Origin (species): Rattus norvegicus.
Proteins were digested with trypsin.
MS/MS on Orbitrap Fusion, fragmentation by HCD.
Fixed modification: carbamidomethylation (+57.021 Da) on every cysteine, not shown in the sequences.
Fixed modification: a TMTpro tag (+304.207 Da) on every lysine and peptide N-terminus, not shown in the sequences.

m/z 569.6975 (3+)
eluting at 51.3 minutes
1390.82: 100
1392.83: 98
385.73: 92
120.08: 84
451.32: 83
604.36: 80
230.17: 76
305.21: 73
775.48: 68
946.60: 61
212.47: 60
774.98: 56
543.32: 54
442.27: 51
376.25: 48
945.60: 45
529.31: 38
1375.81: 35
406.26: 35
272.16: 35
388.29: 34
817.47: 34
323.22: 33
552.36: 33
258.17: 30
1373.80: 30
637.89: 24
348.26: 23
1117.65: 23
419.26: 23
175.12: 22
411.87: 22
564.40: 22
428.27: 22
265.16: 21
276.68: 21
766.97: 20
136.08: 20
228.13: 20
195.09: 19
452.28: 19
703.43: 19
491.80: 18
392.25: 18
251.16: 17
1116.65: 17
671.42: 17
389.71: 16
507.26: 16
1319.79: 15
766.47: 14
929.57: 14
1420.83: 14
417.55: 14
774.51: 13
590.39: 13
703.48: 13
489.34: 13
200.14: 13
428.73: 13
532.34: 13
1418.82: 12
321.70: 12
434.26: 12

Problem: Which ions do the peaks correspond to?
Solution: 451.32 -> y1 | 552.36 -> y7++ | 376.25 -> b1 | 489.34 -> b2 | 604.36 -> b3 | 703.43 -> b4 | 817.47 -> b5 | 590.39 -> y2-NH3 | 703.48 -> y3-NH3 | 774.51 -> y4-NH3 | 348.26 -> a1 | 305.21 -> cleaved tag

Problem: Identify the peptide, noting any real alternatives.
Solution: ALDVNVALRK
Certainty: high, 99%